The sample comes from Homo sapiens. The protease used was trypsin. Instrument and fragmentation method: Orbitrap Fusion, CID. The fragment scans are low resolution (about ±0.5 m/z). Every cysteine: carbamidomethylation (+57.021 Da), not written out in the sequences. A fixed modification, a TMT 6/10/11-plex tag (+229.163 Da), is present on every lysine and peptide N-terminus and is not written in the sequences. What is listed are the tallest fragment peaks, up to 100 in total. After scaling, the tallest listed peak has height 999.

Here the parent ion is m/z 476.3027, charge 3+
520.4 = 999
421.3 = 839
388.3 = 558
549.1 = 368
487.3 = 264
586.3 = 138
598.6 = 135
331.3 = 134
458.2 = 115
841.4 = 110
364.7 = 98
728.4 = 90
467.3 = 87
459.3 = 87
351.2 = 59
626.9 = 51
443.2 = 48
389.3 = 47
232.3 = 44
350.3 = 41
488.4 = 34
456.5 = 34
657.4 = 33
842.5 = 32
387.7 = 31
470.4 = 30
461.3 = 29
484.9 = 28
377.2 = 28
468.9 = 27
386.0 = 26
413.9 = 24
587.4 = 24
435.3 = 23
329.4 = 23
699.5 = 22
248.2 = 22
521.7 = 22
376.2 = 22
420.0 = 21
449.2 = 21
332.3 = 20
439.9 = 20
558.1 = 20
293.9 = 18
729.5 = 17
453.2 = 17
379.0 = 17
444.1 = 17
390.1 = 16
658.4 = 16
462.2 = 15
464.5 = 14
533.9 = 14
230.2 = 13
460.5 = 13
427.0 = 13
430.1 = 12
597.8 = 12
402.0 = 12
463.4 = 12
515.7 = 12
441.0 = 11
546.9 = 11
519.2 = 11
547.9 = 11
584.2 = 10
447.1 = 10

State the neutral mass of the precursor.
1425.886 Da = 3 × (m/z − 1.00728).

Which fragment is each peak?
232.3 y2
331.3 y3
388.3 y4
487.3 y5
586.3 y6
699.5 y7
350.3 y7++
386.0 y8++
435.3 y9++
657.4 b4
728.4 b5
364.7 b5++
841.4 b6
421.3 b6++
520.4 b8++
549.1 b9++
598.6 b10++
626.9 b11++
389.3 y4 13C
488.4 y5 13C
587.4 y6 13C
658.4 b4 13C
729.5 b5 13C
842.5 b6 13C

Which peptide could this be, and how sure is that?
NTLVAIVVGVGR
Confidence: 0.99